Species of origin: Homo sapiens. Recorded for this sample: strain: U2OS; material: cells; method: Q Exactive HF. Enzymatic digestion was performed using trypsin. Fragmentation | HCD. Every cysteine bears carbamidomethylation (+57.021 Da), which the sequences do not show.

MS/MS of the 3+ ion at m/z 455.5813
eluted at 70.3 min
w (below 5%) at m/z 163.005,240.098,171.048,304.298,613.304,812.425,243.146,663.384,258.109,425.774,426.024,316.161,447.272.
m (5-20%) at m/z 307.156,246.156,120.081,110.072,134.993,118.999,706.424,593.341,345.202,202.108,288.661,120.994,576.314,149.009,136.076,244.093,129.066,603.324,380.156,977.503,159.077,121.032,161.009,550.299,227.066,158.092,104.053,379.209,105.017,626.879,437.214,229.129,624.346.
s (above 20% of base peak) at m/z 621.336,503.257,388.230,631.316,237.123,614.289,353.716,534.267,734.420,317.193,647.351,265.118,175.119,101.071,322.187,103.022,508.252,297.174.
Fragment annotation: y1 +R at 175.119, y2 +A at 246.156, y3 +A at 317.193, y4 +A at 388.230, y5 +D at 503.257, y6 +Q at 631.316, y6 2+ at 316.161, y12 2+ at 647.351, b2 +AG at 129.066, b4 +LH at 379.209, b5 +E at 508.252, b6 +L at 621.336, b7 +I at 734.420, b9 +QD at 977.503, y1-NH3 at 158.092, y2-NH3 at 229.129, y6-H2O at 613.304, y6-NH3 at 614.289, y6-H2O 2+ at 307.156, b6-H2O at 603.324, a2 at 101.071, a6 at 593.341, a7 at 706.424, internal-QD at 244.093, internal-DAA at 258.109, internal-GLHE at 437.214, Imm-H at 110.072
Sequences that fit:
#1 AGLHELIQDAAAR 99%
PTMs: none
Elemental formula: C58H97N19O19
Theoretical neutral mass: 1363.7208 Da
Explained intensity: 61%
Organism: Homo sapiens